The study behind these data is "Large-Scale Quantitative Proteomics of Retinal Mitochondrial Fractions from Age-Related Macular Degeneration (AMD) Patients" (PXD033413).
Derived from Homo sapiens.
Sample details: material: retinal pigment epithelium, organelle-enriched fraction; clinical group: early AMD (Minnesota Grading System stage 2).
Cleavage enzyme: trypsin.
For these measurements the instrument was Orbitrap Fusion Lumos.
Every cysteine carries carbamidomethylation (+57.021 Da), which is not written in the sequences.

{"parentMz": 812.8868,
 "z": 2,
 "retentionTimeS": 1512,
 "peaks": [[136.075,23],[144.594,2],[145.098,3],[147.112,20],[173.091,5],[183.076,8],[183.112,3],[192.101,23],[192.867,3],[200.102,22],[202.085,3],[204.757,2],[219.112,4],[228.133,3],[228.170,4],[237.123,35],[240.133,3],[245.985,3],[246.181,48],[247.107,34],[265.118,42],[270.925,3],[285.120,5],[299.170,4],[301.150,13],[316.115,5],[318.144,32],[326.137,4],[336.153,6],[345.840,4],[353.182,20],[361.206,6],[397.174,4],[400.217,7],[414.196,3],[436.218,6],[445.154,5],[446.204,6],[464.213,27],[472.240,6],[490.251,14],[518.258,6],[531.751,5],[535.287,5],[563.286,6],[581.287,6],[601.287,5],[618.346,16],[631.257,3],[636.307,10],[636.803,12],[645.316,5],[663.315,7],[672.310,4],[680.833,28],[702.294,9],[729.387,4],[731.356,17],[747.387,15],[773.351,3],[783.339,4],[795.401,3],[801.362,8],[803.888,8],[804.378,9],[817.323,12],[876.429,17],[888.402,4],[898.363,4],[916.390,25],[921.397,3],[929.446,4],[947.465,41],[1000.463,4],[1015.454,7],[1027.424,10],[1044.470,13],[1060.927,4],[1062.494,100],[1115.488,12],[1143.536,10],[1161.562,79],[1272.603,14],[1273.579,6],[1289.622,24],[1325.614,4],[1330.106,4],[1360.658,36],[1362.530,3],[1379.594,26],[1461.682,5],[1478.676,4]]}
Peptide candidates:
1. YTAQVDAEEKEDVK	99%
Modifications: none; Elemental formula: C69H109N17O28; Intensity explained: 75%; Bond coverage: 13 of 13; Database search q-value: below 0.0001
Interpreted peaks:
136.075  immonium Y
145.098  int. TA-CO
147.112  y(1)
173.091  int. TA
200.102  int. AQ
228.133  int. QV
228.170  y(2)-H2O
237.123  a(2)
246.181  y(2)
247.107  b(2)-H2O
265.118  b(2)
299.170  int. AQV
301.150  int. TAQ
316.115  int. DAE
318.144  b(3)-H2O
336.153  b(3)
361.206  y(3)
400.217  int. TAQV
414.196  int. AQVD
436.218  a(4)
445.154  int. DAEE
446.204  b(4)-H2O
464.213  b(4)
472.240  y(4)-H2O
490.251  y(4)
531.751  y(9)++
535.287  a(5)
563.286  b(5)
581.287  y(10)++
618.346  y(5)
636.307  y(11)-H2O++
636.803  y(11)-NH3++
645.316  y(11)++
680.833  y(12)++
731.356  y(13)++
747.387  y(6)
803.888  p-H2O++
804.378  p-NH3++
876.429  y(7)
947.465  y(8)
1062.494  y(9)
1161.562  y(10)
1272.603  y(11)-NH3
1289.622  y(11)
1360.658  y(12)
1379.594  b(12)
1478.676  b(13)